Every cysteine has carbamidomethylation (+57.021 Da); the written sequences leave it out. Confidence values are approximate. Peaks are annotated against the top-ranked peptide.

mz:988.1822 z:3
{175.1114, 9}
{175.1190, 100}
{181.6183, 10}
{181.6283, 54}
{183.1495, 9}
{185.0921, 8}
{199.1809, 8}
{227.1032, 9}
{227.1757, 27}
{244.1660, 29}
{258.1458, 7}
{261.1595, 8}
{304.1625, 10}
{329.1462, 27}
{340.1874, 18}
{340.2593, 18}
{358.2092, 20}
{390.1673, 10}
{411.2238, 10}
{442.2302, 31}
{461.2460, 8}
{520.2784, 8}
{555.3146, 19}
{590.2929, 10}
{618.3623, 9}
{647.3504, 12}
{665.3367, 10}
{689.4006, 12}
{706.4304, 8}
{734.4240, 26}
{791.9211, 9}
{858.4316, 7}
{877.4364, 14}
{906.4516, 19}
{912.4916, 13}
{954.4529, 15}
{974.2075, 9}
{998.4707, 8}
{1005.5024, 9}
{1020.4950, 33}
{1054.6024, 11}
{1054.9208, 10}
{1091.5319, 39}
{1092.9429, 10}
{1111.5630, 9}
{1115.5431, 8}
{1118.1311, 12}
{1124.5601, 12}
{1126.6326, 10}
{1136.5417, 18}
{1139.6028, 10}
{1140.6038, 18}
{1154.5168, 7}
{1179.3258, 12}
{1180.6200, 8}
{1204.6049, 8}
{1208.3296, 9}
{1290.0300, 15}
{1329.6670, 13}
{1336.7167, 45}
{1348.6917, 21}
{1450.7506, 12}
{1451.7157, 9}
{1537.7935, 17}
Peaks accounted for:
y2 +PK: 244.1660
y3 +N: 358.2092
y5 +FL: 618.3623
y6 +A: 689.4006
y8 +GC: 906.4516
y9 +N: 1020.4950
y10 +A: 1091.5319
b2 +LF: 261.1595
b7: 734.4240
b13: 1348.6917
a7: 706.4304
internal PLE: 340.1874
internal PYE: 390.1673
internal APLE: 411.2238
Top candidate: LFVGLGFPYEGPAPLEAIANGCAFLNPK (90%)
Theoretical neutral mass: 2961.5099 Da; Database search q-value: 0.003; From protein: Alpha-1,6-mannosylglycoprotein 6-beta-N-acetylglucosaminyltransferase A (MGAT5, P97259); Organism: Cricetulus griseus

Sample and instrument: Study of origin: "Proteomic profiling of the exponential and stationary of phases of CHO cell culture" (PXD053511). In terms of species, the sample is from Cricetulus griseus. Recorded for this sample: strain: CHO-K1GS (non-antibody producing); material: cell pellet; medium: CD FortiCHO with 4 mM L-glutamine; treatment: cycloheximide before harvest; dose: 100 µg/ml for 5 min; time: 96 h (exponential phase). Cleavage enzyme: trypsin. The instrument was Orbitrap Eclipse, and the fragmentation method was HCD.